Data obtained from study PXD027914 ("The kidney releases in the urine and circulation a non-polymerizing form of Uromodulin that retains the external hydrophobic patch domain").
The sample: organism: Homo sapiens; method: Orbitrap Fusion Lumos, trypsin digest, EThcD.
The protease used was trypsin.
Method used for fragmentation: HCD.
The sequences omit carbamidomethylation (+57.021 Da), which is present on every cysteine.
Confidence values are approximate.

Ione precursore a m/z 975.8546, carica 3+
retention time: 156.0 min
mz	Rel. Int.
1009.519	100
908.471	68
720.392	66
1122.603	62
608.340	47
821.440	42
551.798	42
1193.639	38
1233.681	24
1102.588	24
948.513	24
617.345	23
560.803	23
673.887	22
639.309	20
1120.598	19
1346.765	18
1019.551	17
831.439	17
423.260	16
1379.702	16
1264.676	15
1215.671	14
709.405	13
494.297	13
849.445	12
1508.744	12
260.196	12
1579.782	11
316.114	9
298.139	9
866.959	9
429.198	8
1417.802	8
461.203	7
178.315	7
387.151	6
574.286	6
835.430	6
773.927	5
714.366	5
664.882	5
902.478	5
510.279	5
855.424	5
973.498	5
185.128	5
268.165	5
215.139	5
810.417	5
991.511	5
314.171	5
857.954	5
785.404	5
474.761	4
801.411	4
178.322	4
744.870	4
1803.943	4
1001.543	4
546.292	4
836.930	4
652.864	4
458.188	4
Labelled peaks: 260.196 = y2 +LK | 423.260 = y3 +Y | 494.297 = y4 +A | 720.392 = y6 +PE | 821.440 = y7 +T | 908.471 = y8 +S | 1009.519 = y9 +T | 1122.603 = y10 +L | 1193.639 = y11 +A | 1264.676 = y12 +A | 1379.702 = y13 +D | 1508.744 = y14 +E | 1579.782 = y15 +A | 185.128 = b2 +LA | 314.171 = b3 +E | 639.309 = b6 +SHT | 849.445 = b8 +PL | 948.513 = b9 +V | 474.761 = b9 2+ | 1019.551 = b10 +A | 510.279 = b10 2+ | 1120.598 = b11 +T | 560.803 = b11 2+ | 1233.681 = b12 +L | 617.345 = b12 2+ | 1346.765 = b13 +L | 673.887 = b13 2+ | 1417.802 = b14 +A | 709.405 = b14 2+ | 773.927 = b15 2+ +E | 831.439 = b16 2+ +D | 866.959 = b17 2+ +A | 1803.943 = b18 +A | 902.478 = b18 2+ | 991.511 = y9-H2O | 1001.543 = b10-H2O | 1102.588 = b11-H2O | 551.798 = b11-H2O 2+ | 1215.671 = b12-H2O | 608.340 = b12-H2O 2+ | 664.882 = b13-H2O 2+ | 857.954 = b17-H2O 2+ | 215.139 = int(TL) | 298.139 = int(PEA) | 316.114 = int(AED) | 387.151 = int(AEDA) | 429.198 = int(LAED) | 461.203 = int(PEAY) | 574.286 = int(PEAYL)
Best hit: LAESHTPLVATLLAEDAALTSTPEAYLK
Estimated probability: 0.99
Modifications: none; Chemical formula: C131H213N31O44; Theoretical neutral mass: 2924.5383 Da; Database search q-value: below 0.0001; Stretches of unproven order: L1-A2, S4-T6, P7-L8, P23-E24, L27-K28